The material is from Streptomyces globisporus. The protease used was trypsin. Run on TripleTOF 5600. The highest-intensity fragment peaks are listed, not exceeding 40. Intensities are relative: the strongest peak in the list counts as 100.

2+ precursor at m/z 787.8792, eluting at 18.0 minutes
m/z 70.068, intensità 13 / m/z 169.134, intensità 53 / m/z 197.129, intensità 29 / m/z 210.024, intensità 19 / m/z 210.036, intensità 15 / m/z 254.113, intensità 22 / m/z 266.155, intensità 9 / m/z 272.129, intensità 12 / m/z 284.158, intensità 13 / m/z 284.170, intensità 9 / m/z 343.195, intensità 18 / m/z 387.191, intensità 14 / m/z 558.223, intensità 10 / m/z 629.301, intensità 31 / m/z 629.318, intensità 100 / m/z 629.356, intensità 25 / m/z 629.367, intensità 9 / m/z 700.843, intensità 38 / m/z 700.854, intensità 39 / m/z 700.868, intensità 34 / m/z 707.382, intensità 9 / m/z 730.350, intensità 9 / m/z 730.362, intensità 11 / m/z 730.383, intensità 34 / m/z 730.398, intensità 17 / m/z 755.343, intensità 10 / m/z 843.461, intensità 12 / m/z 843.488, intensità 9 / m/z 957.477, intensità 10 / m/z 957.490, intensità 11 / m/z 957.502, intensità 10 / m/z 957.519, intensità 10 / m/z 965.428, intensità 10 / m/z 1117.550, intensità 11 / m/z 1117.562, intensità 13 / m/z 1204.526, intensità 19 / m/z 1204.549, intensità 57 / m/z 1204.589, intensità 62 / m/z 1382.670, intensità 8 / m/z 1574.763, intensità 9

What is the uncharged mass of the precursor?
It is 1573.744 Da, since (m/z − 1.00728) × 2 gives that value.

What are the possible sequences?
SSPVSC[Carbamidomethyl]NLTPQQEK
Reliability: high
Runners-up: none found

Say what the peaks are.
629.32 = y5 | 1204.55 = y10 | 700.84 = y12^2+ | 730.38 = y6 | 254.11 = b3-H2O | 387.19 = y3-NH3 | 70.07 = immonium P | 272.13 = b3 | 843.46 = y7 | 1117.55 = y9 | 957.50 = y8 | 1574.76 = parent | 1382.67 = y12-H2O

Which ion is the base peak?
The ion at m/z 629.318 is y5, corresponding to the last 5 residues (PQQEK), charge 1+.